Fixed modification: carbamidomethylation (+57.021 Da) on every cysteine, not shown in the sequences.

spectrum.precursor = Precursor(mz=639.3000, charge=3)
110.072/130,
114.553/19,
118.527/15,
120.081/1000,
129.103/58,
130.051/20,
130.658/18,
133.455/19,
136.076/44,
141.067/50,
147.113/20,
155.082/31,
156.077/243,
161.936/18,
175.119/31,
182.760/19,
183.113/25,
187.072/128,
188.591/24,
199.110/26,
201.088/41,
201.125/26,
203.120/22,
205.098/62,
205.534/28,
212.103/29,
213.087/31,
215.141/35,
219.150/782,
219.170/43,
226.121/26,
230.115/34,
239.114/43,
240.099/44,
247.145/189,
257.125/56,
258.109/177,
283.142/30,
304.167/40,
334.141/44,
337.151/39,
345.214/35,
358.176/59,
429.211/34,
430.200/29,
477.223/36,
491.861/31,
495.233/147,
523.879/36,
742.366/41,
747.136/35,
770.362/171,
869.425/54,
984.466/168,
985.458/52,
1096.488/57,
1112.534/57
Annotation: 156.077 is y1 +H, 257.125 is y2 +T, 358.176 is y3 +T, 495.233 is y4 +H, 770.362 is y6 +FQ, 869.425 is y7 +V, 984.466 is y8 +D, 247.145 is b2 +VF, 304.167 is b3 +G, 239.114 is y2-H2O, 477.223 is y4-H2O, 219.150 is a2, 187.072 is internal GE, 201.088 is internal EA, 205.098 is internal FG, 212.103 is internal TQ-H2O, 230.115 is internal TQ, 240.099 is internal GEA-H2O, 258.109 is internal GEA, 334.141 is internal FGE, 429.211 is internal ATQQ, 110.072 is immonium H, 120.081 is immonium F
Proposed sequence: VFGEAATQQDVFQHTTH
How sure: 90%
Other contenders: none in contention
Modifications: none; Formula: C84H122N24O28; Mass error: -4.1 ppm; Cleavages seen: 9 of 16; Source protein: Kinesin-like protein KIF18B (KIF18B, Q86Y91); Species: Homo sapiens; Order taken from the database: V1-F2, E4-Q9, F12-Q13

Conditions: Sample: Homo sapiens. Ions fragmented via HCD.